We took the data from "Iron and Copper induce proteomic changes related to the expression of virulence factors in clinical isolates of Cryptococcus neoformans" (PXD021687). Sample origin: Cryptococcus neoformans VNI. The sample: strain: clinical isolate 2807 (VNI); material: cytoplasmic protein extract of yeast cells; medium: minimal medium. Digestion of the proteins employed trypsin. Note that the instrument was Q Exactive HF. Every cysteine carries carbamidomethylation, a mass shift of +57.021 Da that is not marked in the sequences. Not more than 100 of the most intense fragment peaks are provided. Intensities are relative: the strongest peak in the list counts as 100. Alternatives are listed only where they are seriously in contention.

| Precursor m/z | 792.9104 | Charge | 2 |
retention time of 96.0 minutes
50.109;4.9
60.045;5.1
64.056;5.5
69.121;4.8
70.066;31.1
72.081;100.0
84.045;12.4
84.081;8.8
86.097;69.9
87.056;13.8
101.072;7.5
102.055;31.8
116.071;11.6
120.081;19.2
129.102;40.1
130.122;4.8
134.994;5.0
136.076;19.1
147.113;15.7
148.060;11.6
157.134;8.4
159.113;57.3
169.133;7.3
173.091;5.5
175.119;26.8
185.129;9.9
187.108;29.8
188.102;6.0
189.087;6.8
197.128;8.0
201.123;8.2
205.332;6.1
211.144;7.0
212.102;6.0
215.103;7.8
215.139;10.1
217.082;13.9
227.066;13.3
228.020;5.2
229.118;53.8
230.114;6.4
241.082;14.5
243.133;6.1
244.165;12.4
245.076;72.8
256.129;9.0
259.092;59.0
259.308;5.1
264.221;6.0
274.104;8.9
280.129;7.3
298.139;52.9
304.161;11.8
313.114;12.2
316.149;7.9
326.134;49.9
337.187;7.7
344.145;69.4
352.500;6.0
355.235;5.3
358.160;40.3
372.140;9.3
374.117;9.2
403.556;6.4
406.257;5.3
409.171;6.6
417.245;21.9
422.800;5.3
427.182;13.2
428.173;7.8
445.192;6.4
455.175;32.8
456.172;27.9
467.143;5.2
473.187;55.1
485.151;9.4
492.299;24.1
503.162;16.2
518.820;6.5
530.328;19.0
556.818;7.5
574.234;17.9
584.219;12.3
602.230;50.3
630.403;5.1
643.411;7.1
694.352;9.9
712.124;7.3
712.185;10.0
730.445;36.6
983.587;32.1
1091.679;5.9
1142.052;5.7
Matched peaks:
175.119  y1
304.161  y2
417.245  y3
530.328  y4
643.411  y5
730.445  y6
983.587  y9
492.299  y9++
556.818  y10++
245.076  b2
344.145  b3
473.187  b4
602.230  b5
406.257  y7-H2O++
227.066  b2-H2O
326.134  b3-H2O
455.175  b4-H2O
584.219  b5-H2O
102.055  a1
217.082  a2
316.149  a3
445.192  a4
574.234  a5
159.113  int VS-CO
187.108  int VS
201.123  int SI
215.103  int DV
215.139  int LE-CO
229.118  int VE
241.082  int EE-H2O
243.133  int LE
259.092  int EE
358.160  int VEE
60.045  immonium S
70.066  immonium P
72.081  immonium V
84.045  immonium E-H2O
86.097  immonium L/I
Candidate: EDVEEPGVSIILER [99%]
PTMs: none
Molecular formula: C68H113N17O26
Calculated mass: 1583.8043 Da
Precursor error: +1.2 ppm
Intensity explained: 67%
Bond coverage: 10 of 13
Taxon: Cryptococcus neoformans
Order taken from the database: E1-D2, P6-V8